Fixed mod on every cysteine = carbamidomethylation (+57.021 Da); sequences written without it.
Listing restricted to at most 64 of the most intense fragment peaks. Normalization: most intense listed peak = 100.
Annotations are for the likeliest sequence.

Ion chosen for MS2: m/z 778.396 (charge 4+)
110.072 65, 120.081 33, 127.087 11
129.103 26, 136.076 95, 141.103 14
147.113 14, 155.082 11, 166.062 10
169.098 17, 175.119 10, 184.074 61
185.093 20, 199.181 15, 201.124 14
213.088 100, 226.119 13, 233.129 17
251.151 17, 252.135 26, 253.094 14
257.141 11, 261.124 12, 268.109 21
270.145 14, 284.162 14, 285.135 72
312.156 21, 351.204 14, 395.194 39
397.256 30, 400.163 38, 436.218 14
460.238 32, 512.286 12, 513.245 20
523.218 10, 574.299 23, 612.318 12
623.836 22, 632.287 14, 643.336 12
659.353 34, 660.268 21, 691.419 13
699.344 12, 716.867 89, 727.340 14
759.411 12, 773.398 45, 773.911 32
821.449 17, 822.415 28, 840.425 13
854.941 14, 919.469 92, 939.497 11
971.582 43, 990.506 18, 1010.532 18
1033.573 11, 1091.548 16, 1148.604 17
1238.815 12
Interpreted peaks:
y1	147.113
y3	397.256
y4	512.286
y5	659.353
y6	822.415
y7	919.469
y7^2+	460.238
y8	990.506
y9	1091.548
b2	285.135
b3	400.163
b4	513.245
b5	612.318
b6	727.340
b7	840.425
b8	939.497
b9	1010.532
b10^2+	574.299
b11^2+	623.836
b13^2+	716.867
b15^2+	854.941
y1-H2O	129.103
a2	257.141
a6	699.344
internal AP-CO	141.103
internal AP	169.098
internal PD-CO	185.093
internal VT	201.124
internal PD	213.088
internal YP-CO	233.129
internal HL	251.151
internal TAP-H2O	252.135
internal HD	253.094
internal YP	261.124
internal TAP	270.145
internal PDV	312.156
internal PYFD	523.218
imm. H	110.072
imm. F	120.081
imm. Y	136.076
Call: FHDLVDLVAHVADLYPDVTAPYFDHLK
Confidence: very high
Calculated mass: 3109.5549 Da; Matched intensity: 71%; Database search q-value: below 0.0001; From protein: Protein SDA1 (NCU09488, Q7SBZ5); Location: 63-89; Observed mass: 3109.555 Da

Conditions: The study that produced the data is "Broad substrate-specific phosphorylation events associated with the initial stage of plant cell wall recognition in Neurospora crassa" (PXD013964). The analysed material came from Neurospora crassa. Sample conditions: strain: FGSC 2489; genotype: wild type; medium: Vogel's salts, pre-grown on 2% sucrose; treatment: cellobiose; dose: 0.5%; time: 2 minute. The proteins underwent trypsin digestion. The mass spectrometer used for acquisition was Q Exactive.